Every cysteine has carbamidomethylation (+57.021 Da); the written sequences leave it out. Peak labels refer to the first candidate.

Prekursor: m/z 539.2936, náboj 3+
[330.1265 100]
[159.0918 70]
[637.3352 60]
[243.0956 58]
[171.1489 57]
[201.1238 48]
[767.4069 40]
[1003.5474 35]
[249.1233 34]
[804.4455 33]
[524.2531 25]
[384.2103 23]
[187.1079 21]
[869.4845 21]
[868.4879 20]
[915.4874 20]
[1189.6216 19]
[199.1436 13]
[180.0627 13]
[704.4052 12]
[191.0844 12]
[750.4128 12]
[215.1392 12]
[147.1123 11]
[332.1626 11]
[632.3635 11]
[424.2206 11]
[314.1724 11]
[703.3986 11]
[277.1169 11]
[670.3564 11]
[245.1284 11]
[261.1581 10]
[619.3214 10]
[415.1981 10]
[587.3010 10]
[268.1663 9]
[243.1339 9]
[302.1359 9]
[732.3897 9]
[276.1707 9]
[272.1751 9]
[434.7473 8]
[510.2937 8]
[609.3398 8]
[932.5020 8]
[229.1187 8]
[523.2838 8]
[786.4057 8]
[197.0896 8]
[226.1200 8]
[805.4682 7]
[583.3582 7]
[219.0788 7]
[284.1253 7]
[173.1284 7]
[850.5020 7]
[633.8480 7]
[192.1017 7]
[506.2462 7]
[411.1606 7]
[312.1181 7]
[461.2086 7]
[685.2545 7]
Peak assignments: {"147.1123": "y1", "261.1581": "y2", "424.2206": "y3", "523.2838": "y4", "670.3564": "y5", "767.4069": "y6", "384.2103": "y6²⁺", "219.0788": "b2", "332.1626": "b3", "461.2086": "b4", "633.8480": "y10-H2O²⁺", "268.1663": "b3-CH4SO", "510.2937": "b5-CH4SO", "191.0844": "a2"}
Plausible peptides:
  M(+15.99)ALELFKPFVYNK: 0.90
Chemical formula: C78H118N16O19S
Monoisotopic mass: 1614.8480 Da
Mass error: +6.8 ppm
Cleavages seen: 9 of 12
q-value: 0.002
Protein match: DNA-directed RNA polymerase subunit beta' (rpoC, Q6MJ10)
Residues: 372-384
Taxon: Bdellovibrio bacteriovorus

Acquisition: Whole cell extracts or sucrose-gradient fractions digested with LysC/trypsin (iST PreOmics kit); nano-LC C18 with DMSO/formic acid gradients; data-dependent positive mode on Q Exactive (HCD) or LTQ Orbitrap Velos (CID); MaxQuant label-free quantification. Recorded for this sample: organism: Bdellovibrio bacteriovorus; material: cells; extract: whole cell extract; method: Q Exactive, HCD, 120 min gradient. Digestion was done with trypsin. Fragmentation type: HCD.